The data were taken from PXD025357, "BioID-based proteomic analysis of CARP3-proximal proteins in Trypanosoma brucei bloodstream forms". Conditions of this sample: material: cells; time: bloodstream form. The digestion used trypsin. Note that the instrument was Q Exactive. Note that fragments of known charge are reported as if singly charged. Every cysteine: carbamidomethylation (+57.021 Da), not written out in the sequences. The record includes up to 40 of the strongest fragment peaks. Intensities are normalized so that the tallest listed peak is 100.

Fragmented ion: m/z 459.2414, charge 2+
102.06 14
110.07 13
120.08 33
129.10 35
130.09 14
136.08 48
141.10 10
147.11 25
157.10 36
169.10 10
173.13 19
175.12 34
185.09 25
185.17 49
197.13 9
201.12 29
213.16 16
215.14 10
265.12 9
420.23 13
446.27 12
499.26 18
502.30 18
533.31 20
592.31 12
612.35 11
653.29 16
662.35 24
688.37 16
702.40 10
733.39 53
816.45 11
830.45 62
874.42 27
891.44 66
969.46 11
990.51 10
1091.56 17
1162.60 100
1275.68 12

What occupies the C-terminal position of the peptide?
K = lysine.

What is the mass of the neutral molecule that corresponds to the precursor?
Evaluating 2 × (m/z − 1.00728) gives 916.468 Da.

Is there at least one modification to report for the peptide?
No, none.

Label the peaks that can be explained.
| m/z | ion |
|---|---|
| 102.06 | imm(E) |
| 129.10 | y1-H2O |
| 130.09 | y1-NH3 |
| 147.11 | y1 |
| 157.10 | a2 |
| 185.09 | b2 |
| 420.23 | y4 |
| 533.31 | y5 |
| 662.35 | y6 |
| 733.39 | y7 |
| 830.45 | y8 |

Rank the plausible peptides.
SPAEIAAMK [confident]